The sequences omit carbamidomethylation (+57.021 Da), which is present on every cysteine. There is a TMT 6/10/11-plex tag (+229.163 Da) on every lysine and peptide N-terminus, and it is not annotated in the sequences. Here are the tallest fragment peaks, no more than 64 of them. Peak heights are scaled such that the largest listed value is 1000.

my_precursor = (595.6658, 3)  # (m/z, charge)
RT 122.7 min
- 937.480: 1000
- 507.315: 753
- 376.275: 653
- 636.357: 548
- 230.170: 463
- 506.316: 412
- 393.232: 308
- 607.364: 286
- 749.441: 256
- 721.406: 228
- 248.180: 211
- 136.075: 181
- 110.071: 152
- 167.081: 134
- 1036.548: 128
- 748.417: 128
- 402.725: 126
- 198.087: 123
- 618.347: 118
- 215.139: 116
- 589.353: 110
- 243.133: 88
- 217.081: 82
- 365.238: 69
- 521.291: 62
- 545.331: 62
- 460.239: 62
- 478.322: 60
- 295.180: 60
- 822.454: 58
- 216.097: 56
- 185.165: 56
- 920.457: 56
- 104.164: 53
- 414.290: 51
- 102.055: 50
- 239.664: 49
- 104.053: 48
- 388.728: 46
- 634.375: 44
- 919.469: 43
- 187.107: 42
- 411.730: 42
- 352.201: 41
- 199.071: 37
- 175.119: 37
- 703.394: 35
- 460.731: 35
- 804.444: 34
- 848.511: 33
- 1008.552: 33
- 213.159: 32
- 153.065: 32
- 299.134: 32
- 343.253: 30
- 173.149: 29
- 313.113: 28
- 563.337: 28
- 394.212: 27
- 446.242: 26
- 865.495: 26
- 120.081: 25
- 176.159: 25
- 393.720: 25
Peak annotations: 376.275 = y1 +K, 507.315 = y2 +M, 636.357 = y3 +E, 749.441 = y4 +L, 848.511 = y5 +V, 393.232 = b1 +Y, 506.316 = b2 +I, 607.364 = b3 +T, 721.406 = b4 +N, 822.454 = b5 +T, 937.480 = b6 +D, 1036.548 = b7 +V, 618.347 = y3-H2O, 589.353 = b3-H2O, 703.394 = b4-H2O, 804.444 = b5-H2O, 919.469 = b6-H2O, 920.457 = b6-NH3, 365.238 = a1, 478.322 = a2, 1008.552 = a7, 185.165 = int VL-CO, 198.087 = int TN-H2O, 199.071 = int TD-H2O, 213.159 = int VL, 215.139 = int IT, 216.097 = int TN, 217.081 = int TD, 243.133 = int LE, 102.055 = imm E, 104.053 = imm M, 136.075 = imm Y, 230.170 = whole tag
Putative peptide: YITNTDVLEMK, probability 99%
Mods: only the fixed ones | Mass error: -2.2 ppm | Explained intensity: 79% | Bond coverage: 10 of 10 | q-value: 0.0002 | From protein: Transmembrane emp24 domain-containing protein 5 (Tmed5, Q9CXE7) | Position in protein: 142-152 | Organism: Mus musculus | Observed mass: 1783.976 Da | Residues whose order the peaks leave open: none

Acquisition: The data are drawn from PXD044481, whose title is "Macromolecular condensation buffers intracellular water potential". Derived from Mus musculus. Peptides were generated by digestion with trypsin. Acquisition: HCD on Q Exactive.